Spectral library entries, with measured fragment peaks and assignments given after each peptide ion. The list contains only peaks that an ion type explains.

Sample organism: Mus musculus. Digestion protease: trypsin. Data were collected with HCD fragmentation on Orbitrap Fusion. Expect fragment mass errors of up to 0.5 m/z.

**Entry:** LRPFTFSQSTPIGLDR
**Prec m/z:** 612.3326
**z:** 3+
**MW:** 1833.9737
m/z	intensité	attribution
175.2	22.3	y_1
253.1	13.7	b_2-NH3
270.2	13.5	b_2
335.7	33.3	y_6^2
460.2	28.4	y_4
461.1	9.5	y_4 M+1
489.1	9.6	b_8^2
514.4	15.2	b_4
573.3	18.9	y_5
615.3	15.8	b_5
670.3	100.0	y_6
671.3	26.3	y_6 M+1
762.4	23.8	b_6
771.4	15.0	y_7
822.4	11.0	b_15-NH3^2 or b_15-H2O^2
849.4	16.7	b_7
858.4	21.2	y_8
977.4	14.5	b_8
1046.5	10.7	b_9-H2O
Match probability: 99%